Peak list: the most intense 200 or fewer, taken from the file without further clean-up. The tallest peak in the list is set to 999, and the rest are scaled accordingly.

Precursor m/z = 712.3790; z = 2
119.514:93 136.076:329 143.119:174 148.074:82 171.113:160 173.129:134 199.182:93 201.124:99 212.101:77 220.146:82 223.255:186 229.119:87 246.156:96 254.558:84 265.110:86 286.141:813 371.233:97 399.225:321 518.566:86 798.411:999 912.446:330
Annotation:
y2 +AR	246.156
y8	798.411
y9 +N	912.446
b2 +AV	171.113
b3 +D	286.141
b4 +L	399.225
a2	143.119
DL-CO internal	201.124
DL internal	229.119
Call: AVDLLNPSPAAEAR
Estimated confidence: high, 90%
Competing matches: none close
PTMs: none | Explained intensity: 68% | Backbone bonds with an ion: 6 of 13 | From protein: 40S ribosomal protein S27 (SMACR_01302, A0A8S8ZXK5) | Organism: Sordaria macrospora | Precursor neutral mass: 1422.743 Da

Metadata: Material from Sordaria macrospora was analysed. Proximity labeling (BioID) with a smaller miniTurboID biotin ligase was tested in the filamentous fungus Sordaria macrospora, using the STRIPAK interactor SCI1 as bait. Strains expressing SCI1-TurboID, SCI1-miniTurboID (complementing a sci1 deletion) or free TurboID (control) were grown in three biological replicates, and biotinylated proteins were enriched and identified by label-free LC-MS. Conditions of this sample: material: mycelium, biotin affinity-enriched proteins; medium: Biomalt maize medium. Proteins were cut into peptides with trypsin. For these measurements the instrument was Q Exactive HF. Peaks come from MaxQuant's processed lists, in which most multiply charged fragments are given as 1+.